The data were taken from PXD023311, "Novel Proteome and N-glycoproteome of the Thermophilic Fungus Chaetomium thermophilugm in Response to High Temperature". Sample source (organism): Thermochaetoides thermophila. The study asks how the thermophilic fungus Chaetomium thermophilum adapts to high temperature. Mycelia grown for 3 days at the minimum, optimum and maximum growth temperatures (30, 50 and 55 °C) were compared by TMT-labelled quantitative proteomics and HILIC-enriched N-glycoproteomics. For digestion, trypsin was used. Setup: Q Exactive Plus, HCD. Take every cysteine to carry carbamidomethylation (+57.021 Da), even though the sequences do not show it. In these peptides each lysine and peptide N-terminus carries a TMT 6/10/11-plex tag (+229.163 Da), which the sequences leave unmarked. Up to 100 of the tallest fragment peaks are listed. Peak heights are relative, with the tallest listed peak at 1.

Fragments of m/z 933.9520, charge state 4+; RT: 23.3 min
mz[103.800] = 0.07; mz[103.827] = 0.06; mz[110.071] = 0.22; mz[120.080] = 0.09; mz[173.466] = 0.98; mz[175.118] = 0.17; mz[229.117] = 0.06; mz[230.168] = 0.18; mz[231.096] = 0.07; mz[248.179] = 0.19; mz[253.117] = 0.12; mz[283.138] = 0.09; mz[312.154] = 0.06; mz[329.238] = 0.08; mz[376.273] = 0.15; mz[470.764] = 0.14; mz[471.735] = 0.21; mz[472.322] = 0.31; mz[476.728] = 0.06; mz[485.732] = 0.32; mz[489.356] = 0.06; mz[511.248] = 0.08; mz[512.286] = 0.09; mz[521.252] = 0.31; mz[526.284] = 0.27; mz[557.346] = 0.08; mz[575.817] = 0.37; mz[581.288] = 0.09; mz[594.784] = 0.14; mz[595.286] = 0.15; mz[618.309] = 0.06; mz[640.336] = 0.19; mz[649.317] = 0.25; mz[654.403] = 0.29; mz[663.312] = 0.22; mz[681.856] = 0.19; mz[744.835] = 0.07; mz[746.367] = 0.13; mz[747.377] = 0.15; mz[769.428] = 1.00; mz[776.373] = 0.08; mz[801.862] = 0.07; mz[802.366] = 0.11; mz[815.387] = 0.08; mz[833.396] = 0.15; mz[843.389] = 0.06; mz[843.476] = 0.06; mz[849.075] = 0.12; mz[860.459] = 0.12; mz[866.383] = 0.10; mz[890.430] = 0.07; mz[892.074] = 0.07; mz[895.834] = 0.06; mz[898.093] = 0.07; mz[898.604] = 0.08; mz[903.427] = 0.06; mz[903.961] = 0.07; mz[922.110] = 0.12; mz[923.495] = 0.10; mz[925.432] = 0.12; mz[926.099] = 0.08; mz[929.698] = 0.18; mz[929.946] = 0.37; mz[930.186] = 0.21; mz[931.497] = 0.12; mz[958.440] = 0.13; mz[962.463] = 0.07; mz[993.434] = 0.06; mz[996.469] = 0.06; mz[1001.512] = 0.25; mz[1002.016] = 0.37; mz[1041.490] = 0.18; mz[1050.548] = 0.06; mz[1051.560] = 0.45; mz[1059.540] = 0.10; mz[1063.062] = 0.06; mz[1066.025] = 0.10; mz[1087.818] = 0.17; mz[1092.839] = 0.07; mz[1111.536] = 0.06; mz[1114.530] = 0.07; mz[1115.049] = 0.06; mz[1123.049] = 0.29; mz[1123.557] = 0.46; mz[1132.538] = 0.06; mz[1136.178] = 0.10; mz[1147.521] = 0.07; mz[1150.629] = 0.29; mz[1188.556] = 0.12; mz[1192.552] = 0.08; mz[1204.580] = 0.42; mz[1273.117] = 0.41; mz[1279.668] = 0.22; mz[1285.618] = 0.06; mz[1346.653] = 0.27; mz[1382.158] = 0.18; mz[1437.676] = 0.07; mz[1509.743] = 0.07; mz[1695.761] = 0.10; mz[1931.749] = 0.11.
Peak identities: y(1) +R at 175.118, y(4) +LAL at 472.322, y(6) +CD at 747.377, y(7) +I at 860.459, y(8) +A at 931.497, y(9) +Q at 1059.540, y(17) 2+ at 1001.512, y(18) 2+ +E at 1066.025, y(19) 2+ +N at 1123.049, y(20) 2+ +Y at 1204.580, y(21) 2+ +H at 1273.117, y(21) 3+ at 849.075, y(22) 2+ +F at 1346.653, y(22) 3+ at 898.093, y(23) 2+ +A at 1382.158, y(25) 3+ +SH at 996.469, b(1) +V at 329.238, b(3) +EC at 618.309, b(4) +Q at 746.367, b(5) +S at 833.396, b(6) 2+ +H at 485.732, b(7) +A at 1041.490, b(7) 2+ at 521.252, b(8) +F at 1188.556, b(8) 2+ at 594.784, b(9) 2+ +H at 663.312, b(10) 2+ +Y at 744.835, b(11) 2+ +N at 801.862, b(12) 2+ +E at 866.383, b(20) 3+ at 892.074, b(22) 3+ +QA at 958.440, b(25) 3+ +ICD at 1087.818, y(19)-NH3 2+ at 1114.530, b(5)-H2O at 815.387, b(6)-H2O 2+ at 476.728, p-NH3 4+ at 929.698, H immonium at 110.071, F immonium at 120.080, intact tag at 230.168, b(8) 2+ isotope at 595.286, b(11) 2+ isotope at 802.366, p-NH3 4+ isotope at 929.946, y(17) 2+ isotope at 1002.016, y(19) 2+ isotope at 1123.557
Proposed peptide: VECQSHAFHYNEPLRVESCTQAICDLALR [very strong]
PTMs: only the fixed ones
Precursor mass error: -0.6 ppm
Share of listed intensity explained: 48%
Bond coverage: 17 of 28
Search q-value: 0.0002
From protein: Proteasome alpha-type subunits domain-containing protein (CTHT_0029600, G0S8E5)
Organism: Chaetomium thermophilum
Measured neutral mass: 3731.779 Da
Residues whose order the peaks leave open: E2-C3, P13-T20, C24-D25, L26-L28